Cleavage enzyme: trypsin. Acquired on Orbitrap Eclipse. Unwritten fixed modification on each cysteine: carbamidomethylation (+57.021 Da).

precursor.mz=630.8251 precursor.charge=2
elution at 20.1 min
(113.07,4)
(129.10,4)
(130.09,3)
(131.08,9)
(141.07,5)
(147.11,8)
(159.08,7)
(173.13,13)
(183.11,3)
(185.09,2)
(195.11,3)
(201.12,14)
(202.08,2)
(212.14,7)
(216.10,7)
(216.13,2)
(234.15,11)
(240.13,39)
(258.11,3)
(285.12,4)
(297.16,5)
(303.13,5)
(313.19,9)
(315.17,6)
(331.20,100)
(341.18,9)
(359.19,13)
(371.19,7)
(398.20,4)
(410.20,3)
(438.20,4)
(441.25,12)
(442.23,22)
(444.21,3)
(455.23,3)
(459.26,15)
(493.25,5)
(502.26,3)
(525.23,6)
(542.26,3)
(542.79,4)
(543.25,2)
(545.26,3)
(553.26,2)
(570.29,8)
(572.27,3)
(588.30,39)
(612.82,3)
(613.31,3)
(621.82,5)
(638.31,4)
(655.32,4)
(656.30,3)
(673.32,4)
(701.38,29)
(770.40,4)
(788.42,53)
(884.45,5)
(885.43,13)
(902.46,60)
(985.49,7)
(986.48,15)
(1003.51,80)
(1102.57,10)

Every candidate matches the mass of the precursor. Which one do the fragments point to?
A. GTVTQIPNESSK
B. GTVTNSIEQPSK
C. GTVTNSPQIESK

Result: B, GTVTNSIEQPSK. b and y ion matches: 8 for A, 13 for B and 10 for C.

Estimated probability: 99%
What each peak is:
- y3, 331.20
- y9, 1003.51
- y8, 902.46
- y7, 788.42
- b3-H2O, 240.13
- y5, 588.30
- y6, 701.38
- y4-NH3, 442.23
- y9-NH3, 986.48
- y4, 459.26
- internal TV, 201.12
- internal TV-CO, 173.13
- b4, 359.19
- y8-NH3, 885.43
- y4-H2O, 441.25
- y2, 234.15
- y10, 1102.57
- y3-H2O, 313.19
- b4-H2O, 341.18
- a2, 131.08
- y5-H2O, 570.29
- y1, 147.11
- b2, 159.08
- internal TN, 216.10
- y9-H2O, 985.49
- internal IEQ, 371.19
- internal VTN, 315.17
- internal VTN-H2O, 297.16
- internal TNS, 303.13
- b2-H2O, 141.07
- y9-H2O 2+, 493.25
- p-H2O 2+, 621.82
- y8-H2O, 884.45
- y7-H2O, 770.40
- y10-H2O 2+, 542.79
- y1-H2O, 129.10
- internal TNS-H2O, 285.12
- internal NSIE, 444.21
- internal EQ, 258.11
- y1-NH3, 130.09
- b5-H2O, 455.23
- internal TV-H2O, 183.11
- b6-H2O, 542.26
- y9 2+, 502.26
- y2-H2O, 216.13
- internal PS, 185.09
- internal NS, 202.08